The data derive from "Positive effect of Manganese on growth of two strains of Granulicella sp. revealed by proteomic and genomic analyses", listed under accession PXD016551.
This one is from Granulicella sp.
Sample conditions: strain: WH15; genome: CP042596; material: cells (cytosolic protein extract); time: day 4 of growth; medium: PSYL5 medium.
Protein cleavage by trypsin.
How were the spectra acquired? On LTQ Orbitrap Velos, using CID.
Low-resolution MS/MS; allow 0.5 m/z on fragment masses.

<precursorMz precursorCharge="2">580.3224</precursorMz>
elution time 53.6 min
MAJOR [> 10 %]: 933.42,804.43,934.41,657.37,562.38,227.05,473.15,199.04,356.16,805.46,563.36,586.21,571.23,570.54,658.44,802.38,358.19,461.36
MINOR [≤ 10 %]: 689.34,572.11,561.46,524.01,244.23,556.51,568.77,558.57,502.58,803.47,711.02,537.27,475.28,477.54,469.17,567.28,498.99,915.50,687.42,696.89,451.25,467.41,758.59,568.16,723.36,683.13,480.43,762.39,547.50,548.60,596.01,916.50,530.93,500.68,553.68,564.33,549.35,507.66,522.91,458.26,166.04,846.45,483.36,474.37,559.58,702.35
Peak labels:
- 933.42: y8
- 804.43: y7
- 934.41: y8 isotope
- 657.37: y6
- 227.05: b2 or y2-17
- 473.15: y4
- 199.04: a2
- 356.16: b3
- 805.46: y7 isotope
- 586.21: y5
- 571.23: p-18^2
- 658.44: y6 isotope
- 802.38: b7
- 358.19: y3
- 524.01: y9^2
- 244.23: y2
- 803.47: b7 isotope
- 475.28: a4
- 915.50: y8-18
- 687.42: b6
Top candidate: IIEFALDNPK (99%)
Formula: C54H86N12O16
Precursor error: +1.5 ppm
Share of listed intensity explained: 59%
Cleavages seen: 8 of 9
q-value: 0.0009
Protein: Radical SAM core domain-containing protein (GRAN_1928, A0A4Q0T8X0)
Protein positions: 326-335
Precursor neutral mass: 1158.630 Da